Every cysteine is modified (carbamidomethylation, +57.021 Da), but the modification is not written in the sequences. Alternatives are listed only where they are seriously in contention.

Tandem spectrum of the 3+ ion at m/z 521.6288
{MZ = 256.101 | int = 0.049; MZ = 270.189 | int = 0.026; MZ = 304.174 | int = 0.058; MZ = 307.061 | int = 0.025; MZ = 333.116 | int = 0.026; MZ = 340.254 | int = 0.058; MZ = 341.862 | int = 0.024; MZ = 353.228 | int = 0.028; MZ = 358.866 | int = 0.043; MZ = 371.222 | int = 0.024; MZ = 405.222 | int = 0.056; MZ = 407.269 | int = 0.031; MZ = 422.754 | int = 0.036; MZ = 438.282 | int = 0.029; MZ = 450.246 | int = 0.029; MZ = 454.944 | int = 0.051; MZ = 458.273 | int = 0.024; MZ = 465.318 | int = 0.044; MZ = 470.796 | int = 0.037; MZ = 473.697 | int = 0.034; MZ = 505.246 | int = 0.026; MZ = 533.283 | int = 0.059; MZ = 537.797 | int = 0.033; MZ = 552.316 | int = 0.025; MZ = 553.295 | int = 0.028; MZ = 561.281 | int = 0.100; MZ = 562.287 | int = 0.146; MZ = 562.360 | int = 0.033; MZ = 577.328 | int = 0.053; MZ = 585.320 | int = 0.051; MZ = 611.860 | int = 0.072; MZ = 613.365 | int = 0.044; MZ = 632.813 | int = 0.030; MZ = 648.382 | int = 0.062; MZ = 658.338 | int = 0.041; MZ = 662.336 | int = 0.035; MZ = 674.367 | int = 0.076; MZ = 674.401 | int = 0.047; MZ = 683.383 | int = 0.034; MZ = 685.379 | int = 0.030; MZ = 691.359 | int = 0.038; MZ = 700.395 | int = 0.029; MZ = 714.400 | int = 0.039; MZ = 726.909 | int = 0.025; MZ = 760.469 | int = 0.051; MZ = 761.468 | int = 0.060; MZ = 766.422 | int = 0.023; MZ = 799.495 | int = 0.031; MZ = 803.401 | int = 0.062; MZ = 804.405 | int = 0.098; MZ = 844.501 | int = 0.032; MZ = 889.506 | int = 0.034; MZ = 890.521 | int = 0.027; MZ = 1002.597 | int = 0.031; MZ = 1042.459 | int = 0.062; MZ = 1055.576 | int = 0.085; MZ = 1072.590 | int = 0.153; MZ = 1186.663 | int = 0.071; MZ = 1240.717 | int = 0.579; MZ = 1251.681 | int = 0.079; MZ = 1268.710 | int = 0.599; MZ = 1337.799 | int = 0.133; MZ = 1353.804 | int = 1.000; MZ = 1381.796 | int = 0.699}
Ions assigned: 304.17: b2, 353.23: int(RPV), 405.22: a3, 533.28: a4, 561.28: b4, 585.32: b9(2+), 674.37: b5, 760.47: y6, 803.40: b6, 889.51: y7, 1002.60: y8, 1055.58: b8-17, 1072.59: b8, 1240.72: a10, 1251.68: b10-17, 1268.71: b10, 1353.80: a11, 1381.80: b11
Peptide matches:
* RFEQLELRPVLY [98%]
Modifications: none | Error: +1.9 ppm | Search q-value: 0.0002

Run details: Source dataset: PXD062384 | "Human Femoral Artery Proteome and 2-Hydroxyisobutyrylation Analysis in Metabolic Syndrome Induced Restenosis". Species: Homo sapiens. Proteins were digested with trypsin. Instrument used: timsTOF Pro. Peaks come from MaxQuant's processed lists, in which most multiply charged fragments are given as 1+.